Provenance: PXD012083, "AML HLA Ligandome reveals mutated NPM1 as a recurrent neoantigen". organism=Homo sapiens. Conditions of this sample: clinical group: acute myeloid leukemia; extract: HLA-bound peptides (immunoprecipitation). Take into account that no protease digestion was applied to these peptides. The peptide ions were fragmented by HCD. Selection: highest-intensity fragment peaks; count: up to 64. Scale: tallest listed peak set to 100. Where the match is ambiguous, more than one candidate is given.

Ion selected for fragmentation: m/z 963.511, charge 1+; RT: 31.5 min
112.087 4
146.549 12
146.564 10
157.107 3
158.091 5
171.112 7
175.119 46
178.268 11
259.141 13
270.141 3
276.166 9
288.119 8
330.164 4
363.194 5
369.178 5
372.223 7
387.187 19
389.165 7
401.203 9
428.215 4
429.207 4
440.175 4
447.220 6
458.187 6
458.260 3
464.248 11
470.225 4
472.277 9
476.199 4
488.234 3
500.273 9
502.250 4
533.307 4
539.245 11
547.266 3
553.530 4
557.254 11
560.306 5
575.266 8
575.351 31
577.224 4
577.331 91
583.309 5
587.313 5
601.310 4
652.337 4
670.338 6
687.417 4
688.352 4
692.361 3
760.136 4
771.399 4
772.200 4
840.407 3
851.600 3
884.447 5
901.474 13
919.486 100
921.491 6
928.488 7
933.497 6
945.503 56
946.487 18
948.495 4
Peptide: VATDITSTR
P(correct): 99%
Intensity explained: 50%
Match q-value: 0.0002
Observed mass: 962.504 Da
Annotation: 175.119: y1, 276.166: y2, 363.194: y3, 464.248: y4, 577.331: y5, 692.361: y6, 171.112: b2, 387.187: b4, 500.273: b5, 601.310: b6, 688.352: b7, 157.107: y1-H2O, 447.220: y4-NH3, 560.306: y5-NH3, 369.178: b4-H2O, 583.309: b6-H2O, 670.338: b7-H2O, 771.399: b8-H2O, 472.277: a5, 945.503: prec-H2O, 946.487: prec-NH3, 288.119: int. ATD, 330.164: int. TDI, 401.203: int. ATDI, 112.087: R-NH3 immonium